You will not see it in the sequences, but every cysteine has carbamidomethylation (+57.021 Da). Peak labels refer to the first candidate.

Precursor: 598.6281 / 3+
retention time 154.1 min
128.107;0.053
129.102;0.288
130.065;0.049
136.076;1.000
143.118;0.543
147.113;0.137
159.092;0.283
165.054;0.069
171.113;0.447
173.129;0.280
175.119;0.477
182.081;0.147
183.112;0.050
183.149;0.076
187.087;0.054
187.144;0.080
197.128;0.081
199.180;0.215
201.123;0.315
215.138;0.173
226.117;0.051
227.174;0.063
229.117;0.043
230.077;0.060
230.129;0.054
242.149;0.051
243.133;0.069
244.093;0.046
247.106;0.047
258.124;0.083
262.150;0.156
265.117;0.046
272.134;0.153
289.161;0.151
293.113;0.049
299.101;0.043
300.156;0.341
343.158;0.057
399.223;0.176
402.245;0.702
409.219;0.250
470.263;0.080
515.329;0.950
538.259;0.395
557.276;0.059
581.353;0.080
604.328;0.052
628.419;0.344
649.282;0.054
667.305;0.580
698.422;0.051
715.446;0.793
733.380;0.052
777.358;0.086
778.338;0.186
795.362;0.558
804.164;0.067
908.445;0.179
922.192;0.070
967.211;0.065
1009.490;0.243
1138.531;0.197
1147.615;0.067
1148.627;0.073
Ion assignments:
143.12 a2
159.09 imm(W)
171.11 b2
175.12 y1
187.14 TL-CO internal
197.13 TL-H2O internal
201.12 VE-CO internal
215.14 TL internal
229.12 VE internal
230.13 AW-CO internal
242.15 LQ internal
258.12 AW internal
262.15 y2
300.16 b3
399.22 b4
409.22 y3
470.26 b5
538.26 y4
667.31 y5
777.36 y6-H2O
778.34 y6-NH3
795.36 y6
908.45 y7
1009.49 y8
1138.53 y9
Peptide call: AVEVAWETLQEEFSR
Confidence: confident
Molecular formula: C80H120N20O27; Calculated mass: 1792.8632 Da; Precursor error: -0.4 ppm; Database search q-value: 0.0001; Neutral mass: 1792.862 Da; Residues whose order the peaks leave open: A1-V2

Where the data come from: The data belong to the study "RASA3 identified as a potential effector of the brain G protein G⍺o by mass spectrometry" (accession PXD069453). Species: Mus musculus. Experimental condition: material: whole brain lysate immunoprecipitate; treatment: anti-Gαo IP, GDP; dose: 100 µM nucleotide; extract: gel plug in-gel tryptic digest. Protease used: trypsin. Source instrument: Q Exactive Plus.